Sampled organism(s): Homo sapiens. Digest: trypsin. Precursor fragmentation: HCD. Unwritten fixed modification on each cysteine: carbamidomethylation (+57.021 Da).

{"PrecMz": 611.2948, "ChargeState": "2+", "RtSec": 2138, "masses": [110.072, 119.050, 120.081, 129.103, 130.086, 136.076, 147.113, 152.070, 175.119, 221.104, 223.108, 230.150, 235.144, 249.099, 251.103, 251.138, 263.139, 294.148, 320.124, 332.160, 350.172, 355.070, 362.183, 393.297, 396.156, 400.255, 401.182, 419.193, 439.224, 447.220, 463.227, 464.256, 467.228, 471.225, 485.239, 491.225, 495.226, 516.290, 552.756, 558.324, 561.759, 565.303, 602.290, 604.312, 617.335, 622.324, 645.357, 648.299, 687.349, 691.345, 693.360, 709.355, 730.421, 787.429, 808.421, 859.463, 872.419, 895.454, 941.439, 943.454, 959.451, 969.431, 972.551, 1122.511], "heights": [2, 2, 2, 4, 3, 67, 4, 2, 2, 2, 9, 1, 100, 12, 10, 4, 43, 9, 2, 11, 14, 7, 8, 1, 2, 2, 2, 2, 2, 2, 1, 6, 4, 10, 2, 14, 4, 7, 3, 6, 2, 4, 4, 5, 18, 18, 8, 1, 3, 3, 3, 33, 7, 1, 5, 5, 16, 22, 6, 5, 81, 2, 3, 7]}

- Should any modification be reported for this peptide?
  Yes. Reportable: oxidation on M10.

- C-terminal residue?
  Lysine [K].

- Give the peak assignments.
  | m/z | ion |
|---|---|
| 129.10 | y1-H2O |
| 130.09 | y1-NH3 |
| 136.08 | imm(Y) |
| 147.11 | y1 |
| 223.11 | int YS-CO |
| 230.15 | y2-CH4SO |
| 235.14 | a2 |
| 251.10 | int YS |
| 263.14 | b2 |
| 294.15 | y2 |
| 332.16 | b3-H2O |
| 350.17 | b3 |
| 400.26 | y4-CH4SO |
| 419.19 | int TGIM(ox) |
| 464.26 | y4 |
| 471.23 | y9-H2O(2+) |
| 495.23 | b4-H2O |
| 552.76 | y10-H2O(2+) |
| 558.32 | y6-CH4SO |
| 561.76 | y10(2+) |
| 565.30 | y5 |
| 602.29 | precursor-H2O(2+) |
| 604.31 | y6-H2O |
| 622.32 | y6 |
| 645.36 | y7-CH4SO |
| 691.35 | y7-H2O |
| 709.36 | y7 |
| 808.42 | y8-CH4SO |
| 872.42 | y8 |
| 895.45 | y9-CH4SO |
| 941.44 | y9-H2O |
| 959.45 | y9 |
| 1122.51 | y10 |

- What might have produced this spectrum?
  1. VYSYSGTGIM(ox)K - confident

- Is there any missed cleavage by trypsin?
  There are none.